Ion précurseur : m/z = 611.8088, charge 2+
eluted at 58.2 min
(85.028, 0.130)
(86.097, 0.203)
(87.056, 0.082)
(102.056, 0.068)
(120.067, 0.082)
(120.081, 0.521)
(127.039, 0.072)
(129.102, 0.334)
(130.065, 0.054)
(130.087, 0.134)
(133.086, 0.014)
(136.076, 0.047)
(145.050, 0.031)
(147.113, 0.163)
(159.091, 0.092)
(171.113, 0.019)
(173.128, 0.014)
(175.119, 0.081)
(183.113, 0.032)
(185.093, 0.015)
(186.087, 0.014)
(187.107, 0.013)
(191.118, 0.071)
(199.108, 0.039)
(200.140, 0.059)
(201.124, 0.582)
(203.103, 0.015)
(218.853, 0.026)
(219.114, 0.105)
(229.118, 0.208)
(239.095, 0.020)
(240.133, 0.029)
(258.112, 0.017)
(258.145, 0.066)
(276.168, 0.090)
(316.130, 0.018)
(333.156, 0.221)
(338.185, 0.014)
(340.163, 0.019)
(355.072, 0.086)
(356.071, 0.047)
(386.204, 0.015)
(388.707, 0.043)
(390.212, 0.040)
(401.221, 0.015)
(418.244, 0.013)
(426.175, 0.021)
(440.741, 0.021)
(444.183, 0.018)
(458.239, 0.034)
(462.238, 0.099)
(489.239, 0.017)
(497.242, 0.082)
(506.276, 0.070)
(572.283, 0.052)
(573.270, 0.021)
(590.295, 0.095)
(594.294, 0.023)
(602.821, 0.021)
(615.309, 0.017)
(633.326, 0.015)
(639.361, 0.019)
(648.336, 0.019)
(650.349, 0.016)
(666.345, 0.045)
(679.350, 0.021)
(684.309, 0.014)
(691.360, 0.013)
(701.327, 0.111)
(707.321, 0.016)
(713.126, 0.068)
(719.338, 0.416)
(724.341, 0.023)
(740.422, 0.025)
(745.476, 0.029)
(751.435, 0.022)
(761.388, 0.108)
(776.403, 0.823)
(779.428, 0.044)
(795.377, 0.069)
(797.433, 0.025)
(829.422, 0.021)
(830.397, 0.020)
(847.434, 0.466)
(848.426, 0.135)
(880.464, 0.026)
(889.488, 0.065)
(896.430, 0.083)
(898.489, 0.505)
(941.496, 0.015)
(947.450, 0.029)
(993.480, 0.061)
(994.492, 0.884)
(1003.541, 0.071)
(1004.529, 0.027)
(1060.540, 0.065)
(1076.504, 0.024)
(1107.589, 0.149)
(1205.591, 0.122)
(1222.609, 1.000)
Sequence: DLFKEQWEK (confident)
Molecular formula: C57H83N13O17 | Intensity explained: 57% | Backbone bonds with an ion: 8 of 8 | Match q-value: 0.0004 | Species: Homo sapiens | Precursor neutral mass: 1221.603 Da | Stretches of unproven order: none
Labelled peaks: [(147.113, "y1 +K"), (462.238, "y3 +WE"), (590.295, "y4 +Q"), (719.338, "y5 +E"), (847.434, "y6 +K"), (994.492, "y7 +F"), (1107.589, "y8 +L"), (229.118, "b2 +DL"), (633.326, "b5 +FKE"), (761.388, "b6 +Q"), (947.450, "b7 +W"), (1076.504, "b8 +E"), (129.102, "y1-H2O"), (130.087, "y1-NH3"), (258.145, "y2-H2O"), (572.283, "y4-H2O"), (573.270, "y4-NH3"), (701.327, "y5-H2O"), (829.422, "y6-H2O"), (830.397, "y6-NH3"), (489.239, "y7-NH3++"), (615.309, "b5-H2O"), (201.124, "a2"), (1222.609, "precursor"), (316.130, "internal WE"), (386.204, "internal KEQ"), (86.097, "immonium L/I"), (102.056, "immonium E"), (120.081, "immonium F"), (159.091, "immonium W")]

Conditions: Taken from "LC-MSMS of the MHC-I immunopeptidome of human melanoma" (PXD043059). Organism: Homo sapiens. Sample conditions: extract: MHC class I immunoprecipitated peptides. The analysis was done without digesting the sample with a protease. Instrument | orbitrap.